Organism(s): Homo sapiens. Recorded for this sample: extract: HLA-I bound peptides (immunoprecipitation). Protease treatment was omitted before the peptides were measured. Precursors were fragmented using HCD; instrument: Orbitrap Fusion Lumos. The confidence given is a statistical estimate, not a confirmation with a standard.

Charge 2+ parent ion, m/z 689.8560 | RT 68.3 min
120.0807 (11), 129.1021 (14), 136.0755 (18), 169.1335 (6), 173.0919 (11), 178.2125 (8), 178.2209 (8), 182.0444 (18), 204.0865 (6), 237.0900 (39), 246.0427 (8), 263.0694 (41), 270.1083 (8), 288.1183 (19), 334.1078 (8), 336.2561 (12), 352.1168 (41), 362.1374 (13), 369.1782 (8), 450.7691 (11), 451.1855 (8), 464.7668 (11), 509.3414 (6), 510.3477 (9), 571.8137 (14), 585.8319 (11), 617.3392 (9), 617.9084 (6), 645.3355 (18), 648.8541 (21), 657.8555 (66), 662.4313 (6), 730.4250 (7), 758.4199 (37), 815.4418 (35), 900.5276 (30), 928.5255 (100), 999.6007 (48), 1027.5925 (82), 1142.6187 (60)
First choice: YPREVLGLVDM(ox)A (confidence 99%)
Mods: oxidation on M11 | Monoisotopic mass: 1377.6962 Da | Error: +0.9 ppm | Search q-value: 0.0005 | Source protein: Exocyst complex component 3-like protein 2 (EXOC3L2, Q2M3D2) | Taxon: Homo sapiens | Stretches of unproven order: Y1-V5, M11-A12
Peak identities: y2 +M(ox)A at 237.09, y3 +D at 352.12, y4 +V at 451.19, b5 at 645.34, b6 +L at 758.42, b7 +G at 815.44, b8 +L at 928.53, b8++ at 464.77, b9 +V at 1027.59, b10 +D at 1142.62, b10++ at 571.81, y2-CH4SO at 173.09, y3-CH4SO at 288.12, y3-H2O at 334.11, a5 at 617.34, a6 at 730.43, a8 at 900.53, a9 at 999.60, parent-CH4SO++ at 657.86, internal DM(ox) at 263.07, internal VDM(ox) at 362.14, immonium Y at 136.08